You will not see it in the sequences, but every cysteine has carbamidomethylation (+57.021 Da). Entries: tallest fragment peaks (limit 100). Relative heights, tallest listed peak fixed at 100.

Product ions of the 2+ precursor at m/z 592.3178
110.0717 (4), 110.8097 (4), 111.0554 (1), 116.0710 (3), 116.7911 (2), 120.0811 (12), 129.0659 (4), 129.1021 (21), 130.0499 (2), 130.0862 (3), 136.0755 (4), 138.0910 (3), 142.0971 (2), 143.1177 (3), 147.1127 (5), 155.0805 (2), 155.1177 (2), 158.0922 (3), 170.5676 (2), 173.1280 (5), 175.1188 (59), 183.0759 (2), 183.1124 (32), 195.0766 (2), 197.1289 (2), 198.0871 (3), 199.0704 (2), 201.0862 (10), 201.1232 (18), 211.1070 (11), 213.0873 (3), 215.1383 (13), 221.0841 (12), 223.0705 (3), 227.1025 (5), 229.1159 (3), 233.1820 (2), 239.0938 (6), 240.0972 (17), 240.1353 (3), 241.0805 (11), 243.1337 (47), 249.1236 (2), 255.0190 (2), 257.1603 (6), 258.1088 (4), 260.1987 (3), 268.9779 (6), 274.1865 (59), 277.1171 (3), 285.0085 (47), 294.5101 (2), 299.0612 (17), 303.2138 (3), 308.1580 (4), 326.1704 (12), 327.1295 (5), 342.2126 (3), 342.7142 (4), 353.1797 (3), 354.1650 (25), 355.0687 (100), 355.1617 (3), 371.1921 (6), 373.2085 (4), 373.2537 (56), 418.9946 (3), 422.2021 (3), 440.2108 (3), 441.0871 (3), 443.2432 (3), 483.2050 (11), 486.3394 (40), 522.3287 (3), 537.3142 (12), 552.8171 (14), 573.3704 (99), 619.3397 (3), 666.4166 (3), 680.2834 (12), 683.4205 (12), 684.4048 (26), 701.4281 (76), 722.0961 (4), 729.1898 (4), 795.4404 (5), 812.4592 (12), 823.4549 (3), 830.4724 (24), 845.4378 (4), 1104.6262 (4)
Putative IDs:
* [Gln->pyro-Glu]-QELEQSLVVR	99%
Modifications: cyclisation to pyroglutamate on the N-terminus | Chemical formula: C51H86N14O18 | Calculated mass: 1182.6245 Da | Precursor error: -2.9 ppm | Bonds covered: 8 of 9 | Taxon: Homo sapiens
Peak identities: 158.09 = y1-NH3+ | 173.13 = int. SL-CO | 175.12 = y1+ | 183.11 = int. SL-H2O | 201.12 = int. SL | 213.09 = a2+ | 215.14 = int. EL-CO | 223.07 = b2-H2O+ | 240.10 = int. EQ-H2O | 241.08 = b2+ | 243.13 = int. EL | 257.16 = y2-NH3+ | 258.11 = int. EQ | 274.19 = y2+ | 326.17 = a3+ | 342.21 = y6-H2O++ | 353.18 = int. LEQ-H2O | 354.17 = b3+ | 371.19 = int. LEQ | 373.25 = y3+ | 483.21 = b4+ | 486.34 = y4+ | 573.37 = y5+ | 680.28 = b6-H2O+ | 683.42 = y6-H2O+ | 684.40 = y6-NH3+ | 701.43 = y6+ | 812.46 = y7-H2O+ | 830.47 = y7+

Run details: The sample was prepared from Homo sapiens. Digestion protease: trypsin. Fragmented using HCD.